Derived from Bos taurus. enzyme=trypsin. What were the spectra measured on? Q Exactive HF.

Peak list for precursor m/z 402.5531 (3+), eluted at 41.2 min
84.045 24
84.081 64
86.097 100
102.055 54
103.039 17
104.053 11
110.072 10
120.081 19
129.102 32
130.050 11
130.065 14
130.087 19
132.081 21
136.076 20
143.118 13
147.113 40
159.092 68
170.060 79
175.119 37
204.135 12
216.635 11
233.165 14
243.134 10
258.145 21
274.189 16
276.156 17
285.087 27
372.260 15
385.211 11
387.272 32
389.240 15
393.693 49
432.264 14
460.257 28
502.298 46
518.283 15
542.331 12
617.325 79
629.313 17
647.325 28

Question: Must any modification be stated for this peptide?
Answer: Nope.

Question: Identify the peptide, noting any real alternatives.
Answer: KISMVEELEK
Match probability: 99%

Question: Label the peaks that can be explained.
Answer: 84.05 immonium E-H2O | 84.08 immonium K-NH3 | 86.10 immonium L/I | 102.06 immonium E | 104.05 immonium M | 129.10 y1-H2O | 130.09 y1-NH3 | 147.11 y1 | 258.15 y2-H2O | 276.16 y2 | 389.24 y3 | 432.26 a4 | 460.26 b4 | 518.28 y4 | 629.31 y5-H2O | 647.33 y5

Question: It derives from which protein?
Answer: Lysine--tRNA ligase (KARS1, F1MMK8), residues 573 to 582 (not unique: other genes encoding it, 1).

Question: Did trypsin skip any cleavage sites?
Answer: 1; cleavage was missed after K1.